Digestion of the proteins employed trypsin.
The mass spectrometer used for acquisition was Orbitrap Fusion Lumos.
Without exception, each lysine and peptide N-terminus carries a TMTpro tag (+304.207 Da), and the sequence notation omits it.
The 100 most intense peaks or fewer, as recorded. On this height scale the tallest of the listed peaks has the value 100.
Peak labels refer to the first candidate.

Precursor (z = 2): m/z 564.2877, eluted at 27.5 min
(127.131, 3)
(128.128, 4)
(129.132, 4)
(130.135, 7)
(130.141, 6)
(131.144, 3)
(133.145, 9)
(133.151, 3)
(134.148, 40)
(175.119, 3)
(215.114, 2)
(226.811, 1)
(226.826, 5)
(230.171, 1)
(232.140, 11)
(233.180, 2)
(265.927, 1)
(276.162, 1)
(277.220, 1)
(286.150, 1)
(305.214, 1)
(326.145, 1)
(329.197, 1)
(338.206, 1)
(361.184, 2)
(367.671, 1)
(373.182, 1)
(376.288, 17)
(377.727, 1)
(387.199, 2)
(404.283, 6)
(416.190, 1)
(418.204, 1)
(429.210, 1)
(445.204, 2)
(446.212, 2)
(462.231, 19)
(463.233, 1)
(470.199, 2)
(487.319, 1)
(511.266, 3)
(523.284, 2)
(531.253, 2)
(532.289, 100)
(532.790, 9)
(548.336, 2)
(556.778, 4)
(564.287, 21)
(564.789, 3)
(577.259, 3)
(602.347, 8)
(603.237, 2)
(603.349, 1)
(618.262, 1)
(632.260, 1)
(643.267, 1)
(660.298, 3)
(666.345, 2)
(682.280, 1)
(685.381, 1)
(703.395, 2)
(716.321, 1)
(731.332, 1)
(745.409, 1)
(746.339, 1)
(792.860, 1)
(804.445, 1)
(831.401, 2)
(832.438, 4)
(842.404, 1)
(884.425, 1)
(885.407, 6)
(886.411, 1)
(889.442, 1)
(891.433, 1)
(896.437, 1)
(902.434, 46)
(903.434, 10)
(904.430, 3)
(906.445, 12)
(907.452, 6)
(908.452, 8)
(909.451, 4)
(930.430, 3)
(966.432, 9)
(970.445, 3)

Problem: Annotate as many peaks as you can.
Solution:
* 175.119 = y1
* 232.140 = y2
* 361.184 = y3
* 462.231 = y4
* 577.259 = y5
* 404.283 = b1
* 666.345 = b3
* 896.437 = b5
* 215.114 = y2-NH3
* 445.204 = y4-NH3
* 660.298 = y6-CH4SO
* 487.319 = b2-CH4SO
* 602.347 = b3-CH4SO
* 703.395 = b4-CH4SO
* 832.438 = b5-CH4SO
* 376.288 = a1
* 532.289 = precursor-CH4SO^2
* 564.287 = precursor^2
* 305.214 = intact tag
* 127.131 = tag reporter
* 128.128 = tag reporter
* 129.132 = tag reporter
* 130.135 = tag reporter
* 130.141 = tag reporter
* 131.144 = tag reporter
* 133.145 = tag reporter
* 133.151 = tag reporter
* 134.148 = tag reporter
* 463.233 = y4 iso1
* 532.790 = precursor-CH4SO^2 iso1
* 564.789 = precursor^2 iso1
* 603.349 = b3-CH4SO iso1

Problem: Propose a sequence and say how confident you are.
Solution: VM(+15.99)DTEGR, probability 0.99

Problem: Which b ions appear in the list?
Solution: b1, b3 and b5.

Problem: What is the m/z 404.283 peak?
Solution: For m/z 404.283, the assignment is b1: the first residue (V), charge 1+.

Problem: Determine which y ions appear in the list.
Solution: y1, y2, y3, y4 and y5.